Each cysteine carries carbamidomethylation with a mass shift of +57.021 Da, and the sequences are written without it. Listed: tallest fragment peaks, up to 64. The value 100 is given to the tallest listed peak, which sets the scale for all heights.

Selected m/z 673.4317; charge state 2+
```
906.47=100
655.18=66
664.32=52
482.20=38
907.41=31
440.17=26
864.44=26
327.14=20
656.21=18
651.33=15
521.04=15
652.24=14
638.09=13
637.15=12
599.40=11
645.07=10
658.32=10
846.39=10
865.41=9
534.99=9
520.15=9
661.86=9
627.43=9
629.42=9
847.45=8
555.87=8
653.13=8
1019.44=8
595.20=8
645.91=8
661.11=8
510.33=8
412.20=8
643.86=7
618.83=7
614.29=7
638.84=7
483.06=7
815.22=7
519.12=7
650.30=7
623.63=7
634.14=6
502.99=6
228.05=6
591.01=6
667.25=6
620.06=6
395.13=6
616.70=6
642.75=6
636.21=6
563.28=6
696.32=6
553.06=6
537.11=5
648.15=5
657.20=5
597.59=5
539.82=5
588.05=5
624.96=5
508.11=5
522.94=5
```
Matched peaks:
- y(4)+, 482.20
- y(5)+, 595.20
- y(6)+, 696.32
- y(8)+, 906.47
- y(9)++, 510.33
- b(2)+, 228.05
- b(3)+, 327.14
- b(4)+, 440.17
- b(5)+, 537.11
- b(6)+, 650.30
- b(8)+, 864.44
- b(5)-NH3+, 520.15
- b(8)-H2O+, 846.39
- a(4)+, 412.20
- p-H2O++, 664.32
- y(4)+ iso1, 483.06
- b(8)+ iso1, 865.41
- y(8)+ iso1, 907.41
ID: LNVIPITLPPLR
Match confidence: near certain, 99%
Modifications: none
Elemental formula: C64H112N16O15
Matched intensity: 47%
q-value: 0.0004
From protein: Putative uric acid sigma-54-dependent transcriptional regulator UacR (uacR, Q46802)
Location: 434-445
Organism: Escherichia coli
Stretches of unproven order: L1-N2, P9-R12

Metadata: This sample is of Escherichia coli origin. Experimental condition: method: C18 nanoLC, Orbitrap Fusion Lumos, positive mode, DDA CID. Protease used: trypsin. Peptide fragmentation: CID. Expect fragment mass errors of up to 0.5 m/z.